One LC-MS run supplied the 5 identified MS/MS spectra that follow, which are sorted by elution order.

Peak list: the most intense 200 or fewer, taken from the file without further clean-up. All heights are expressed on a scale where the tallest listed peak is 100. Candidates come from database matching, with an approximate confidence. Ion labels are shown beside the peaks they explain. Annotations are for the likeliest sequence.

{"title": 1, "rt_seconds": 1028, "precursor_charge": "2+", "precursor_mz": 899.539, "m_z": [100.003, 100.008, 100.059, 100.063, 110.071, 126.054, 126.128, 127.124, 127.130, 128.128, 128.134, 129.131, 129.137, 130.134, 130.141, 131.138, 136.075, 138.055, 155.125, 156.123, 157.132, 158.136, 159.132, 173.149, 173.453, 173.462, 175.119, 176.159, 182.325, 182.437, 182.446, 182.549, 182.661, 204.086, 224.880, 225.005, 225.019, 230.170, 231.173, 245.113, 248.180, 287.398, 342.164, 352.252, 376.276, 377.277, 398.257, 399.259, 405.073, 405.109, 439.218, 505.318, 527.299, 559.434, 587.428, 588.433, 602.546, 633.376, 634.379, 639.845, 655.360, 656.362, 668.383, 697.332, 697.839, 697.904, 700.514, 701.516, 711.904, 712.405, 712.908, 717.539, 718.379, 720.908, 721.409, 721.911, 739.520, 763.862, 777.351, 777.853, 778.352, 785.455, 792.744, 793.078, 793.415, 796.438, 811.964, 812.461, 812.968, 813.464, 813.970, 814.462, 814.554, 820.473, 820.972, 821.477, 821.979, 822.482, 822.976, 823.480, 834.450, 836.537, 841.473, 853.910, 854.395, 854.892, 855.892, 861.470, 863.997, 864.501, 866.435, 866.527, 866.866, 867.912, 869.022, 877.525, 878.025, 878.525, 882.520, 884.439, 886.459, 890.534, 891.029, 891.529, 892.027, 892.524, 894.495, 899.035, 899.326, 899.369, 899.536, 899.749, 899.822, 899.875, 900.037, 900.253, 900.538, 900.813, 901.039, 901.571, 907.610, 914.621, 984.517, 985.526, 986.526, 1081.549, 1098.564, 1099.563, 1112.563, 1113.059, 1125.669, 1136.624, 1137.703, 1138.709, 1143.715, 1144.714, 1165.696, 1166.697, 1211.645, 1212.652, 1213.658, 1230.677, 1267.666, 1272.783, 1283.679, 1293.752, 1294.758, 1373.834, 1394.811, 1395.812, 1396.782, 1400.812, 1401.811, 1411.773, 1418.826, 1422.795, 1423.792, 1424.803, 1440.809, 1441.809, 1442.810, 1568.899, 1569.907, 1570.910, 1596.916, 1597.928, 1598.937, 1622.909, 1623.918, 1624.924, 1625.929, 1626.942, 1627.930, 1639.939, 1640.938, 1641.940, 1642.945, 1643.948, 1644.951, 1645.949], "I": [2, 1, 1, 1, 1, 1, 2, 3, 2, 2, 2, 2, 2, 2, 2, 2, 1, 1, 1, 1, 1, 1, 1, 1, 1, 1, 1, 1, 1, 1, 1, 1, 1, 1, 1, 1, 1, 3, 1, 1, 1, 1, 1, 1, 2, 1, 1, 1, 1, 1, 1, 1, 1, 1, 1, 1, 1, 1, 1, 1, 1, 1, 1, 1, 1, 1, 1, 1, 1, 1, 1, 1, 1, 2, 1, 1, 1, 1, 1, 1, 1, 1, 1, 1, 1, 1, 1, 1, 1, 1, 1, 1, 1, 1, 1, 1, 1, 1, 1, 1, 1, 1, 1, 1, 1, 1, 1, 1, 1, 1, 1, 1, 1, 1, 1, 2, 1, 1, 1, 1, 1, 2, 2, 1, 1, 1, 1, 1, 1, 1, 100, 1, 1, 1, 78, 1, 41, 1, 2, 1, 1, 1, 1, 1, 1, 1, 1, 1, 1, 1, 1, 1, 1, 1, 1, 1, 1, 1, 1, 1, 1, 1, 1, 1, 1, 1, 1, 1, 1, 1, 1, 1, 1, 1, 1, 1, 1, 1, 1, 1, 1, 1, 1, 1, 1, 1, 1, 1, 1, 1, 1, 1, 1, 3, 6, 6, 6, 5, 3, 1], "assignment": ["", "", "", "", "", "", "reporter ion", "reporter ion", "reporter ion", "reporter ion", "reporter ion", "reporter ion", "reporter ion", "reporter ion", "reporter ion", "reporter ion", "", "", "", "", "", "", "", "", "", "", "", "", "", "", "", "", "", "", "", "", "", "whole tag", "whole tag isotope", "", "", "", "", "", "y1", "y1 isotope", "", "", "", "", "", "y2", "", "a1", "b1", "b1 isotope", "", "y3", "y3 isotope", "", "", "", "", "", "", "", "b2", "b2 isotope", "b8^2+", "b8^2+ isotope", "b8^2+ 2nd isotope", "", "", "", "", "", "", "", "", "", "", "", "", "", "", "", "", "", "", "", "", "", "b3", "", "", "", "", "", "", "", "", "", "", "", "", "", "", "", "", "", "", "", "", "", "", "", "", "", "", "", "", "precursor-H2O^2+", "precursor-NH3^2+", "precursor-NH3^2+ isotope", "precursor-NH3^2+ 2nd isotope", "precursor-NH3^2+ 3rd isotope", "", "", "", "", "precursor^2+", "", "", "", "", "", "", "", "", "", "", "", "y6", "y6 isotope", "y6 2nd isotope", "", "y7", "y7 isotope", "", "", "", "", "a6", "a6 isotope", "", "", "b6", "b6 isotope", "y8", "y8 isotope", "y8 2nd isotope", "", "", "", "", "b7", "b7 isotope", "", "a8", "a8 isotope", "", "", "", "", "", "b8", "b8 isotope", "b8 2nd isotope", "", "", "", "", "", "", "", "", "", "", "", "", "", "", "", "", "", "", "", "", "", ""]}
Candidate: (tmt)-K(tmt)LNVTEQEK(tmt) and a sodium ion in place of a proton (+21.982 Da), position not fixed by the fragments
Confidence in the match: probable
Protein's organism: Homo sapiens
Observed mass: 1797.063 Da

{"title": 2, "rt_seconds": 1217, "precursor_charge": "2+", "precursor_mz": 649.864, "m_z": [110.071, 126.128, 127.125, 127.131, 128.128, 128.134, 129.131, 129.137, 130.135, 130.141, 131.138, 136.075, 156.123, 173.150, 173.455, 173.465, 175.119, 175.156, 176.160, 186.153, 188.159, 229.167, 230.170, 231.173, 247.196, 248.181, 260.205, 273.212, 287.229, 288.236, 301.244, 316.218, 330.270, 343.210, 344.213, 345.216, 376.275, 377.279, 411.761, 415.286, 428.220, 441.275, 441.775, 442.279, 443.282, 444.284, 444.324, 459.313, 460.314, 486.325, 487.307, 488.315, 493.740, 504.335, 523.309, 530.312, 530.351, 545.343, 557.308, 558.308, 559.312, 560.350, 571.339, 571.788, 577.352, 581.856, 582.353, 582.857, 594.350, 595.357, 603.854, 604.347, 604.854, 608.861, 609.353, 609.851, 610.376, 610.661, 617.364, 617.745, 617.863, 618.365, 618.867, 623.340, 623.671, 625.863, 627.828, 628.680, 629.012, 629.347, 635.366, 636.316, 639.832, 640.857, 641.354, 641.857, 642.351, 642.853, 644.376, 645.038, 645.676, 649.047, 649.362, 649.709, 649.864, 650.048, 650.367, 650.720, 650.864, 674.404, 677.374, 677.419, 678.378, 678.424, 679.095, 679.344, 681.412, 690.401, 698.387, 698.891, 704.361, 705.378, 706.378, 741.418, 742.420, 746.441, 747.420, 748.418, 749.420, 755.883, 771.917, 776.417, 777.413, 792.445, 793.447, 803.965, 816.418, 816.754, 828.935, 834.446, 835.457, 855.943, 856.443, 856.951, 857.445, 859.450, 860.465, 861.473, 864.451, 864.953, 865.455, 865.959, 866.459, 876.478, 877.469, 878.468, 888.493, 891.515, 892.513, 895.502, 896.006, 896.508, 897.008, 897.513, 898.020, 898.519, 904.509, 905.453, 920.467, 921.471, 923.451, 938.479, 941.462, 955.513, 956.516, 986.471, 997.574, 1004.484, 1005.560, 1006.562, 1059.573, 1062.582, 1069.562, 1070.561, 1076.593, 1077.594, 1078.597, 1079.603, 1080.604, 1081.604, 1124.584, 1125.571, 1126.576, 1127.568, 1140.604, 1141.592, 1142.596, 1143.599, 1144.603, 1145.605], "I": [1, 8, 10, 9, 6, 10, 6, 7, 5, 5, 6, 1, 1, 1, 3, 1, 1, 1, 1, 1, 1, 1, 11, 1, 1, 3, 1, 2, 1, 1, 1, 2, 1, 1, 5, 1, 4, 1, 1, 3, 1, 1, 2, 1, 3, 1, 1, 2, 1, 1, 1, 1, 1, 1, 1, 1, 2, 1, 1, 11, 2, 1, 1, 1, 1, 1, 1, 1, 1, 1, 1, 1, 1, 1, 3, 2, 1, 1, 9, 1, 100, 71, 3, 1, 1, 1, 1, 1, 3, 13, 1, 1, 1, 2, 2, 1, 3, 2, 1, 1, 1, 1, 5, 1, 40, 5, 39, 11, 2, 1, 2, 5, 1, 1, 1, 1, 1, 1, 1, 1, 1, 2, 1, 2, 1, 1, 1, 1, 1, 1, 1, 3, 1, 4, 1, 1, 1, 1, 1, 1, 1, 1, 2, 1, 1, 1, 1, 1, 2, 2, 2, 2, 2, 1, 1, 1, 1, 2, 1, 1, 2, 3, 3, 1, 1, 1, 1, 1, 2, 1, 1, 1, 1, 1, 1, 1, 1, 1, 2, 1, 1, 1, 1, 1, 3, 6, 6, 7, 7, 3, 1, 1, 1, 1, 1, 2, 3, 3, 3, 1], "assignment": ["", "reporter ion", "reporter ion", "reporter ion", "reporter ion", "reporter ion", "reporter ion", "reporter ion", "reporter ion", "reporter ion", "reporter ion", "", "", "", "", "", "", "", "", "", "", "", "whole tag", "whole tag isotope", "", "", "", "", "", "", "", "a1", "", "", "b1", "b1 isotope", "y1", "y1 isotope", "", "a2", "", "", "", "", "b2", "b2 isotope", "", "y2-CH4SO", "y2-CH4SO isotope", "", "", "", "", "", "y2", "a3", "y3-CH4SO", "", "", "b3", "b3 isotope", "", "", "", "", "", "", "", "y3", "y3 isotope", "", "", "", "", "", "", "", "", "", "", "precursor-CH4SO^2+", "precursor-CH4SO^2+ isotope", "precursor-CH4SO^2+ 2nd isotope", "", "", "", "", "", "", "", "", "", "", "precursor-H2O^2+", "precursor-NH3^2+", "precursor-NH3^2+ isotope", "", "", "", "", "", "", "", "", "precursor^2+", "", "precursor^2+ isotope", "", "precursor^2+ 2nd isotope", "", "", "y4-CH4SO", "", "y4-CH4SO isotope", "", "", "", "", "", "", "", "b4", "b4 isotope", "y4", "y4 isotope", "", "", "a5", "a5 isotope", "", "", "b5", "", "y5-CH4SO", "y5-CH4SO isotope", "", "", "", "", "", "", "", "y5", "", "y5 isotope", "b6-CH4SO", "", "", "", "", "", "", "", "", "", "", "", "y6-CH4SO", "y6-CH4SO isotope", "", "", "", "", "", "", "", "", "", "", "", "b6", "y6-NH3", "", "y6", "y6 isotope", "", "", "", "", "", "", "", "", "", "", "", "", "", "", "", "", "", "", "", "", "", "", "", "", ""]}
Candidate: (tmt)-NVN(deam)FAM(ox)K(tmt)
Confidence in the match: probable
PTMs: a TMT 6/10/11-plex tag on the N-terminus, deamidation on N3, oxidation on M6 and a TMT 6/10/11-plex tag on K7
Elemental formula: C52[13C]8H97N11[15N]2O16S
Protein's organism: Homo sapiens
Observed mass: 1297.713 Da

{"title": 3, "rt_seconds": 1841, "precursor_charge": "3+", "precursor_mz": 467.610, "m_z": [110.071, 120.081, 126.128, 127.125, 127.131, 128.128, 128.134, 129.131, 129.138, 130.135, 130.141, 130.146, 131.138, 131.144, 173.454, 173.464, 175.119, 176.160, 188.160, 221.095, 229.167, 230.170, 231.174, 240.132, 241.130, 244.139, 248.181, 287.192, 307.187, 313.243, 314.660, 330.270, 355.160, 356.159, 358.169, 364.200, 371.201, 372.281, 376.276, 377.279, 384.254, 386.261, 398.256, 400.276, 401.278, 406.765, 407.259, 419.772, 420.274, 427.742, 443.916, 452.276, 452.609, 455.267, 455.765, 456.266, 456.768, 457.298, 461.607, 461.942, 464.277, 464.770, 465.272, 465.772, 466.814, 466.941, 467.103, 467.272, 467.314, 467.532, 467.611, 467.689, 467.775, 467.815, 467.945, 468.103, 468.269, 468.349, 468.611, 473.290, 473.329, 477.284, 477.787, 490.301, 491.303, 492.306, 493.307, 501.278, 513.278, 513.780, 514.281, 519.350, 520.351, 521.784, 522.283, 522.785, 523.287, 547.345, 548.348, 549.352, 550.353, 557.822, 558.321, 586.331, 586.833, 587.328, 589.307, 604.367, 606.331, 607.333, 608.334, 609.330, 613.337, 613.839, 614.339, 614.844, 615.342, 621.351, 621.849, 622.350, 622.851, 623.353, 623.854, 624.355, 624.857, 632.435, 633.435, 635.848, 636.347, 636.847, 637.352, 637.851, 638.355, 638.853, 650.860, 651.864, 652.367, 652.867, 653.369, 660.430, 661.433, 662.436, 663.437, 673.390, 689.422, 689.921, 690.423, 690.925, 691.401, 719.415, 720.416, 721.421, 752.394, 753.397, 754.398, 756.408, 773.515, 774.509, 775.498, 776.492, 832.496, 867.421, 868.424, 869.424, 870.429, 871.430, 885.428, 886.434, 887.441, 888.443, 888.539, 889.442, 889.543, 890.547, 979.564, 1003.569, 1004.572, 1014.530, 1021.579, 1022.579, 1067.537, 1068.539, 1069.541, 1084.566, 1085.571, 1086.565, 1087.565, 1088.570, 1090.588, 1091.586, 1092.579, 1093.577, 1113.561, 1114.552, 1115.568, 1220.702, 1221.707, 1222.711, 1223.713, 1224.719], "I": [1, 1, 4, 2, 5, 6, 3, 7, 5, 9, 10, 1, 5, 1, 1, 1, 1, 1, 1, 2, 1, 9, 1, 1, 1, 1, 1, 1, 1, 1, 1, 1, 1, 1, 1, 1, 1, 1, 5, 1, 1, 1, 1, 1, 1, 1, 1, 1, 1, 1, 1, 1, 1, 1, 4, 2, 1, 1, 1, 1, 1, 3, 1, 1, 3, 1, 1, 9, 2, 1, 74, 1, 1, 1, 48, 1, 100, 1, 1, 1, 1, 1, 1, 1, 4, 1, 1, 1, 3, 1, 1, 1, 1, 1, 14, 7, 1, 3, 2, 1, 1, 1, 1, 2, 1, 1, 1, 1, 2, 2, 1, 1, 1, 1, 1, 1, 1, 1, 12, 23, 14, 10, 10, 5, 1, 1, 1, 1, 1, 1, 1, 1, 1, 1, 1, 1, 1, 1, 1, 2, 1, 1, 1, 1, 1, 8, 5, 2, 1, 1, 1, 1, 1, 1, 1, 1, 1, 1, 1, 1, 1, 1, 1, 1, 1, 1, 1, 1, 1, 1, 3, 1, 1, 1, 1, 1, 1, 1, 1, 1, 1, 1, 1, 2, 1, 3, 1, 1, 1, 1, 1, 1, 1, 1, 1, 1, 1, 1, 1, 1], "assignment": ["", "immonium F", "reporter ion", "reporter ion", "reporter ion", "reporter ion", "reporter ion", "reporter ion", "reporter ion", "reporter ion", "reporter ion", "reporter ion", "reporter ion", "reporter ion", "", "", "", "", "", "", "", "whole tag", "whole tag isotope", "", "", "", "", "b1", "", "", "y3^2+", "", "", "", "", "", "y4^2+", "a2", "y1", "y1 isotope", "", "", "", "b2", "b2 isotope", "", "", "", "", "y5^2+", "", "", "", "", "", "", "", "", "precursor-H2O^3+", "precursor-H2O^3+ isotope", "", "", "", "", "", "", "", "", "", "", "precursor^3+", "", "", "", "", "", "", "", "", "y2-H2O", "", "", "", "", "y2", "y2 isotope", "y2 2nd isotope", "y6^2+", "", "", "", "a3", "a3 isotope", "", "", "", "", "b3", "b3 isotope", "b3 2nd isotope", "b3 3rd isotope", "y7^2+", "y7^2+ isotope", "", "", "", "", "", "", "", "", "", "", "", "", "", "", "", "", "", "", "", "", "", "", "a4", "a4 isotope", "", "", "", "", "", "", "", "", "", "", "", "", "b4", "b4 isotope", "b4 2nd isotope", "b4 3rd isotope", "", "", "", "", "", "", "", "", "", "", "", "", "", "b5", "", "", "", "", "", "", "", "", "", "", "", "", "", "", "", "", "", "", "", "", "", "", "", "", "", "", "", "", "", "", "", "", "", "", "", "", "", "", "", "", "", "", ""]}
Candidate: (tmt)-GLFIIDDK(tmt) and a sodium ion in place of a proton (+21.982 Da), position not fixed by the fragments
Confidence in the match: probable
Observed mass: 1399.808 Da

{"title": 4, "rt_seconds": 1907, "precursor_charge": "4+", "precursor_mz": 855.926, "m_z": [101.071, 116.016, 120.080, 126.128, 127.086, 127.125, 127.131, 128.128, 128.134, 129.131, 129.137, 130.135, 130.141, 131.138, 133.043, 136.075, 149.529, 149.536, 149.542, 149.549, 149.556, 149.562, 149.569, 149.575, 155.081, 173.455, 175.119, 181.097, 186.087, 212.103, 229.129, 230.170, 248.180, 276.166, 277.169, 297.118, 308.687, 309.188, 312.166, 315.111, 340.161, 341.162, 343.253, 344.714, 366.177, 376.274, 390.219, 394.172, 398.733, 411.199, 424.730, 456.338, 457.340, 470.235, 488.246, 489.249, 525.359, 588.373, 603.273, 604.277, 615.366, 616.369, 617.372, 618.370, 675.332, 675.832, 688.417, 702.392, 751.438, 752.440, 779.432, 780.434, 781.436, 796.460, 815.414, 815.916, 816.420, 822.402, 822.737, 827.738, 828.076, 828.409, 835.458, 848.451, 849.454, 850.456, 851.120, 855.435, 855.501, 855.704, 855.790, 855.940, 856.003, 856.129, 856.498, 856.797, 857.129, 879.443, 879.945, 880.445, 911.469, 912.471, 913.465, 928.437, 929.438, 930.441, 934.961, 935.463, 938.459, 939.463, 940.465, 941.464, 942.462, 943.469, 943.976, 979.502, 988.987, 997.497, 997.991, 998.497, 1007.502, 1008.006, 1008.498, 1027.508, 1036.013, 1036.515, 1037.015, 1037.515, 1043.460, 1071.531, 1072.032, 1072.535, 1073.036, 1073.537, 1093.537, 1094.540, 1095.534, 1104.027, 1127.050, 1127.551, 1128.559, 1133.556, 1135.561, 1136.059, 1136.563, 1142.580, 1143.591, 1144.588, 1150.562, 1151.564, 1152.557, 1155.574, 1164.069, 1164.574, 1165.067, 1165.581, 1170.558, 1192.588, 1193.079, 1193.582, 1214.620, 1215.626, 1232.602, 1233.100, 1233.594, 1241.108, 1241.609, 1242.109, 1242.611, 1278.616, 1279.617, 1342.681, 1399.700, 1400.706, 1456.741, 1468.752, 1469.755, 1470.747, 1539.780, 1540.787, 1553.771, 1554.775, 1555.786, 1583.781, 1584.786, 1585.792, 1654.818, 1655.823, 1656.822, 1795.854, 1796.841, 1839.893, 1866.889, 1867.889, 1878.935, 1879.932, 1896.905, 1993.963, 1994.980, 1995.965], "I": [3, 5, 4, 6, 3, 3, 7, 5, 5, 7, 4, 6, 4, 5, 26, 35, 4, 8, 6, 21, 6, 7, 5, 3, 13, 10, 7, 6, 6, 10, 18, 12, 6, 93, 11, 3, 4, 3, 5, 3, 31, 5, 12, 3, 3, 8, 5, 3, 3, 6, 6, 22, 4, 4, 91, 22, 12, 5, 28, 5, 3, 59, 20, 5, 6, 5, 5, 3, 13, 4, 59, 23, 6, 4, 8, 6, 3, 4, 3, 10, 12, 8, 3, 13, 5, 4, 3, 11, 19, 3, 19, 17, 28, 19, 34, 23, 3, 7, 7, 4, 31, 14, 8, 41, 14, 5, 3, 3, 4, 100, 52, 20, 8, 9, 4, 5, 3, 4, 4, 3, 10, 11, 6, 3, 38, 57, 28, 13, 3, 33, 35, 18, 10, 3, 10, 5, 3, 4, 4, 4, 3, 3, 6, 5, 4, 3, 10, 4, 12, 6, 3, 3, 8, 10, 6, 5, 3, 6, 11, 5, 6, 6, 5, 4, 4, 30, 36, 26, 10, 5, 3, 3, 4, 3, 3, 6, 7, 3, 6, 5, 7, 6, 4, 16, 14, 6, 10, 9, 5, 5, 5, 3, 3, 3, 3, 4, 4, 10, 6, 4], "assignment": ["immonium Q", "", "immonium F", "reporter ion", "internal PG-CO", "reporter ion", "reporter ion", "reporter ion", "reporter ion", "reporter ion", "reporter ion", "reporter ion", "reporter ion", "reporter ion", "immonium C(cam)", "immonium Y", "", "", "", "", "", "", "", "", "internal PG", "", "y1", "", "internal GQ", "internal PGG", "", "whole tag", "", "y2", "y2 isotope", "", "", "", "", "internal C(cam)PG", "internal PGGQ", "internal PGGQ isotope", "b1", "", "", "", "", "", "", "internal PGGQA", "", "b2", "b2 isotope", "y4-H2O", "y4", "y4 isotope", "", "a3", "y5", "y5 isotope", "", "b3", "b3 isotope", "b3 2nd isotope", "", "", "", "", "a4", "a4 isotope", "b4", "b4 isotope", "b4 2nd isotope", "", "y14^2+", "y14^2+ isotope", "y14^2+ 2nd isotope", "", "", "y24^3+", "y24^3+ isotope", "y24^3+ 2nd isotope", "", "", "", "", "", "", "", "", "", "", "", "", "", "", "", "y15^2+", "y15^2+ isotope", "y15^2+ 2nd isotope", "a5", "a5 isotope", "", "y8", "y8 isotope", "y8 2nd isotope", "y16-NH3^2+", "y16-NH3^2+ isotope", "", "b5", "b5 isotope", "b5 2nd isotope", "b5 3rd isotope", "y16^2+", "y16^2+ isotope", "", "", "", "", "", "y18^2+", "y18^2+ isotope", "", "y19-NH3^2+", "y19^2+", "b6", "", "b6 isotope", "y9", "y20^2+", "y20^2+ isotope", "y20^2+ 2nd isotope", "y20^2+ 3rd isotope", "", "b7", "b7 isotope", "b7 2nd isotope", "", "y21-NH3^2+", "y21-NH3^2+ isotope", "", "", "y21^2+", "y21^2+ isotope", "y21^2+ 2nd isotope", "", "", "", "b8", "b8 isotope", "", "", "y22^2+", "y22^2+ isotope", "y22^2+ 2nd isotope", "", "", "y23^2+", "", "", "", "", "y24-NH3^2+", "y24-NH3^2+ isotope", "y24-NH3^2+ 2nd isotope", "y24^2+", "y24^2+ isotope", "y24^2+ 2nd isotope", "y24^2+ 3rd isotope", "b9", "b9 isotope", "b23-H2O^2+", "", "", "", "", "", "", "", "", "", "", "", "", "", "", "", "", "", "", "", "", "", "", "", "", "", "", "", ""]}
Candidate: (tmt)-LLC(cam)YC(cam)PGGQAGGAQQGFLLRDPLDDPDTR via the M+1 peak
Confidence in the match: secure
PTMs: a TMT 6/10/11-plex tag on the N-terminus, carbamidomethylation on C3 and carbamidomethylation on C5
Elemental formula: C144[13C]4H232N41[15N]O47S2
Protein's organism: Homo sapiens
Observed mass: 3419.675 Da (M+1 peak)

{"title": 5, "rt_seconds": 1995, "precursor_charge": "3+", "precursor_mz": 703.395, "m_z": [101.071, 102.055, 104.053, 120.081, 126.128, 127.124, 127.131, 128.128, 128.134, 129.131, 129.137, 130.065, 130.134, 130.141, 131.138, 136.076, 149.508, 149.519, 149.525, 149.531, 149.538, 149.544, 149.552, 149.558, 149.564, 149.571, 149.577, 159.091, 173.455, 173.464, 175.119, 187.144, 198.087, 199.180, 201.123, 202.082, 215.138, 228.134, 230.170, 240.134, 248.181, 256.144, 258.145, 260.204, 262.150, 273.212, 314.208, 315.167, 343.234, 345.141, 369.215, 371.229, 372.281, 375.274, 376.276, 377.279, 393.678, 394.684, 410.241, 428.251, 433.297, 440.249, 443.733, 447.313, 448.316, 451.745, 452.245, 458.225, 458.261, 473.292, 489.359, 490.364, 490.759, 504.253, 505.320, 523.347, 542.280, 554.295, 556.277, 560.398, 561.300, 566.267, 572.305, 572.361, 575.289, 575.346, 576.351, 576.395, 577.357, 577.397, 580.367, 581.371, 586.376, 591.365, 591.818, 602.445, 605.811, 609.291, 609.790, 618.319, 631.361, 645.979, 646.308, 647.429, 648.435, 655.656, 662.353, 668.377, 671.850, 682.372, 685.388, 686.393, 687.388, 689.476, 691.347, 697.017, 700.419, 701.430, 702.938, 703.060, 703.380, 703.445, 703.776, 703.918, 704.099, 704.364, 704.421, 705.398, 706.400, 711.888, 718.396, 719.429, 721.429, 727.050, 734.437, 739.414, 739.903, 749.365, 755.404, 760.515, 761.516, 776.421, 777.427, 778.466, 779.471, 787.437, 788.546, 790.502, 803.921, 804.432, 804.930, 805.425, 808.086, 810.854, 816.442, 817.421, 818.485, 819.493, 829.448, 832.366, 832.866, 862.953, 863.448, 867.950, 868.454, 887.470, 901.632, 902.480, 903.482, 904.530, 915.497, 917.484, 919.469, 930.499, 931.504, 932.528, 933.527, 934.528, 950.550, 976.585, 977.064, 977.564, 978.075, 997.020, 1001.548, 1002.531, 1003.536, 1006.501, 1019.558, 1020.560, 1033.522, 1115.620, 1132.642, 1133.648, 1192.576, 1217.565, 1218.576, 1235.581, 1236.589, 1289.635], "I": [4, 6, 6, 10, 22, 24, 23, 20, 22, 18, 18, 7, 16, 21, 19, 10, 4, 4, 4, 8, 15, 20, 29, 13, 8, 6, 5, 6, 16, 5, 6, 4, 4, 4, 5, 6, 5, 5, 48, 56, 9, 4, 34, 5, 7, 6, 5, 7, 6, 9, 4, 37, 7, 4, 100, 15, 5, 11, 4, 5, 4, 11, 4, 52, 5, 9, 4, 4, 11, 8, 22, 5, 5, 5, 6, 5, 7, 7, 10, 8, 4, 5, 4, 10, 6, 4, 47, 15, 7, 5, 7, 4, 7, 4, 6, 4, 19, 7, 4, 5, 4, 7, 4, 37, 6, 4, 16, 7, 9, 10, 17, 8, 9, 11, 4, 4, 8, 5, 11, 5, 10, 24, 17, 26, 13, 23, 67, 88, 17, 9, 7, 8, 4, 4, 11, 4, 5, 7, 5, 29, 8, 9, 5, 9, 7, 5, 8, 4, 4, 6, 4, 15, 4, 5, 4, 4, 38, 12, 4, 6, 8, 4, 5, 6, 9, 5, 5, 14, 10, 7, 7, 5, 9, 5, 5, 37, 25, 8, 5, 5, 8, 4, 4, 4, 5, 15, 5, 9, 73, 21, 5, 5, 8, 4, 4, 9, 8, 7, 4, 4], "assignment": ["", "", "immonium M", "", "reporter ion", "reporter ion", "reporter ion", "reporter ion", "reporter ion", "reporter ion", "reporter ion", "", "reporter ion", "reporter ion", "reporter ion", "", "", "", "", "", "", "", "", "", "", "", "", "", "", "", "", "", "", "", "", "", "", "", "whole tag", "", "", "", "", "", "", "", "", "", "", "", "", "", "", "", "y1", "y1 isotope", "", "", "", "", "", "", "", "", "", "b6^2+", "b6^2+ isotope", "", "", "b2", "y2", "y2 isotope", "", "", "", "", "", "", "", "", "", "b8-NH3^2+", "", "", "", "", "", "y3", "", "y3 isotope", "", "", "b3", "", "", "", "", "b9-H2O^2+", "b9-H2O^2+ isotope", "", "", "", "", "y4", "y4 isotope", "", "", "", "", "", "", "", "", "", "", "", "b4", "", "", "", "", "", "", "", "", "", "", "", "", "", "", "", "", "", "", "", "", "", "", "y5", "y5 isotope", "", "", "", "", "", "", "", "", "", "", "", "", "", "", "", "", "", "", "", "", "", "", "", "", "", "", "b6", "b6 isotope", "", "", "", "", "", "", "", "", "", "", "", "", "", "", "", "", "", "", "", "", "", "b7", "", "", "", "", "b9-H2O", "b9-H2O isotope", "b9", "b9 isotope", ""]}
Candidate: K(tmt)DLNSDMDSILASLK(tmt)
Confidence in the match: secure
PTMs: a TMT 6/10/11-plex tag on K1 and a TMT 6/10/11-plex tag on K15
Elemental formula: C85[13C]8H160N20[15N]2O30S
Protein's organism: Homo sapiens
Observed mass: 2107.163 Da

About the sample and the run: This sample is of Homo sapiens origin. The sample: material: sperm from semen; clinical group: normal. Protease: trypsin. Instrument used: Orbitrap Fusion. Fragmentation used: HCD.